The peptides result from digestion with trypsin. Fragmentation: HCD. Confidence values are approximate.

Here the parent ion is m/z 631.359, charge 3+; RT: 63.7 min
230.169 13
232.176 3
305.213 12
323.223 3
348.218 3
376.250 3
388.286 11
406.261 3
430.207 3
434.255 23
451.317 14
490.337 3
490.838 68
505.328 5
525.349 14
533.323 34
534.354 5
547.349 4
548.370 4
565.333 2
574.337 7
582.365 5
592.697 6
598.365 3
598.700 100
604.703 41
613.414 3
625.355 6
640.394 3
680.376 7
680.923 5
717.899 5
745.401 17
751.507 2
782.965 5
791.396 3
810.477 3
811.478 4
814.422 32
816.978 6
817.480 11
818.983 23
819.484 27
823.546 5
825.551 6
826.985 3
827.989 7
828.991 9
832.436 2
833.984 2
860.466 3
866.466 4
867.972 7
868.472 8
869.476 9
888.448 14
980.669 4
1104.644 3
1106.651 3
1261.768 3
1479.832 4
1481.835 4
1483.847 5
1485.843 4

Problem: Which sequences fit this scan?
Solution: (tmtpro)-EVPDS(ph)PK(tmtpro)K(tmtpro), probability 0.99

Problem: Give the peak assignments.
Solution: 598.700 parent-H3PO4³⁺, 490.838 y3²⁺, 533.323 b2, 814.422 b5-H3PO4, 434.255 b1, 745.401 b4, 525.349 y4-H3PO4²⁺, 451.317 y1, 305.213 whole tag, 680.376 y6²⁺, 574.337 y4²⁺, 625.355 parent-H2O³⁺, 505.328 a2, 680.923 y7-H3PO4²⁺, 980.669 y3, 1261.768 y6-H3PO4, 406.261 a1, 565.333 y4-H2O²⁺

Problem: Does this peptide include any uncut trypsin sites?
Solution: 1: after K7.

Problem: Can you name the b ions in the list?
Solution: b1, b2 and b4.

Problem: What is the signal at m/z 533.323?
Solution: m/z 533.323 is labelled b2, which refers to the first 2 residues (EV), charge 1+.

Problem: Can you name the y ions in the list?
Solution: y1, y3, y4 and y6.